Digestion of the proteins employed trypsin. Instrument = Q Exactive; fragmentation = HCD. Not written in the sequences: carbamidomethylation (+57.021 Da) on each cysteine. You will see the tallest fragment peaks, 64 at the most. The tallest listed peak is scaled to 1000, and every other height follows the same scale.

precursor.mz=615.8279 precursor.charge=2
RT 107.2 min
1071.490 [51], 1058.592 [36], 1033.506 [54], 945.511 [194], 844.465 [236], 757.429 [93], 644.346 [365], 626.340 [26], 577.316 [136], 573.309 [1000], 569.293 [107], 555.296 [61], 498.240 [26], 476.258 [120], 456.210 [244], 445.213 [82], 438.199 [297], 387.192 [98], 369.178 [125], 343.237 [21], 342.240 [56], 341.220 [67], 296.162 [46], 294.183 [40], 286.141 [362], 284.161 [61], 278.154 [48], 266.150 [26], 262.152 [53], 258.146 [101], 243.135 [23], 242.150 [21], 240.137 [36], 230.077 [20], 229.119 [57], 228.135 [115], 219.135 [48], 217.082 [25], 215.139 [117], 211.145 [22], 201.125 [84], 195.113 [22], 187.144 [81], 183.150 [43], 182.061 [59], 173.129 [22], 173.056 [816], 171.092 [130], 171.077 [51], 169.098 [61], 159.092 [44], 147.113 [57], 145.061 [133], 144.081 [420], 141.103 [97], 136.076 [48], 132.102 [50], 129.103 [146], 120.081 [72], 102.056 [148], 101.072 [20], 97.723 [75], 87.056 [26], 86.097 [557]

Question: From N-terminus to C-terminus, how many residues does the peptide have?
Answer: 11 residues.

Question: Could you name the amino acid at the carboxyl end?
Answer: K = lysine.

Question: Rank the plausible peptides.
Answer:
#1 [+43.0058]-EITSLAPPTMK - 90%

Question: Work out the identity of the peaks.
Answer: 86.097 (Imm-L/I); 102.056 (Imm-E); 129.103 (y1-H2O); 141.103 (internal-AP-CO); 145.061 (a1); 147.113 (y1); 169.098 (internal-AP); 173.056 (b1); 173.129 (internal-SL-CO); 187.144 (internal-IT-CO); 195.113 (internal-PP); 201.125 (internal-SL); 215.139 (internal-IT); 258.146 (a2); 266.150 (internal-APP); 278.154 (y2); 286.141 (b2); 296.162 (internal-PPT); 369.178 (b3-H2O); 387.192 (b3); 456.210 (b4-H2O); 476.258 (y4); 555.296 (y5-H2O); 569.293 (b5-H2O); 573.309 (y5); 626.340 (y6-H2O); 644.346 (y6); 757.429 (y7); 844.465 (y8); 945.511 (y9); 1058.592 (y10)